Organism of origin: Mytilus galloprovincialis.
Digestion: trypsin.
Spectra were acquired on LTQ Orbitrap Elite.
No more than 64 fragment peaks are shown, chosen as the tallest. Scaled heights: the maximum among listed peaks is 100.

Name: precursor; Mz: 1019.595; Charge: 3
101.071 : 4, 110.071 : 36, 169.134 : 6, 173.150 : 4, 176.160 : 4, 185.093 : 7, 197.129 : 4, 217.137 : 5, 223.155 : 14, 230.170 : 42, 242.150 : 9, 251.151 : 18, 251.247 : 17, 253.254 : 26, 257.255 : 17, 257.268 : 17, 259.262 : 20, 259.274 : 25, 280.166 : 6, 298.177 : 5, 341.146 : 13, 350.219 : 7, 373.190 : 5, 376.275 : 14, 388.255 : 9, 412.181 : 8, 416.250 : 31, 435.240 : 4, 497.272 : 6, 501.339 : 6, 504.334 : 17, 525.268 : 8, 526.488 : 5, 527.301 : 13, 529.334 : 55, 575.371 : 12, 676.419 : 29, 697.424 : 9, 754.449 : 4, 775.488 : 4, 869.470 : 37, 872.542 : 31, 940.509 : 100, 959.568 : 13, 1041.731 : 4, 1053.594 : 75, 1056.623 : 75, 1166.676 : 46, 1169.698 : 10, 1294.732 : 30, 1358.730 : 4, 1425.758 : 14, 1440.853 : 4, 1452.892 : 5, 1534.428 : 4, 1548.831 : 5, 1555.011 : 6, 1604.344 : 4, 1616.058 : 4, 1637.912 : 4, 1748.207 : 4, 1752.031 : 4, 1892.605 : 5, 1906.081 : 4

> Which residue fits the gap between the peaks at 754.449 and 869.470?
The observed gap, 115.021, agrees with the residue mass of aspartate (D), 115.027.

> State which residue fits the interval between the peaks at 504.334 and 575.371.
The observed gap, 71.037, agrees with the residue mass of alanine (A), 71.037.

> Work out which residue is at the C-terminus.
Lysine [K].

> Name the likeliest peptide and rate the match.
(tmt)-WLPAGDALLQMIVIHLPSPVTAQK(tmt), probability 99%

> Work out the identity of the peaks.
101.07: immonium Q; 110.07: immonium H; 169.13: int PV-CO; 185.09: int PS; 197.13: int PV; 223.16: int IH-CO; 230.17: intact tag; 242.15: int LQ; 251.15: int IH; 280.17: int LPS-H2O; 298.18: int LPS; 341.15: int PAGD; 350.22: int VIH; 373.19: int LQM; 376.28: y1; 388.26: a1; 412.18: int PAGDA; 416.25: b1; 497.27: int PVTAQ; 501.34: a2; 504.33: y2; 525.27: int PAGDAL; 529.33: b2; 575.37: y3; 676.42: y4; 697.42: b4; 754.45: b5; 775.49: y5; 869.47: b6; 872.54: y6; 940.51: b7; 959.57: y7; 1053.59: b8; 1056.62: y8; 1166.68: b9; 1169.70: y9; 1294.73: b10

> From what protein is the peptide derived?
Elongation factor 2 (MGAL_10B026869, A0A8B6EYD8), residues 327 to 350.

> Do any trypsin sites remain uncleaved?
Count: 0.

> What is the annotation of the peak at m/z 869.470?
m/z 869.470 is b6: the first 6 residues (WLPAGD), charge 1+.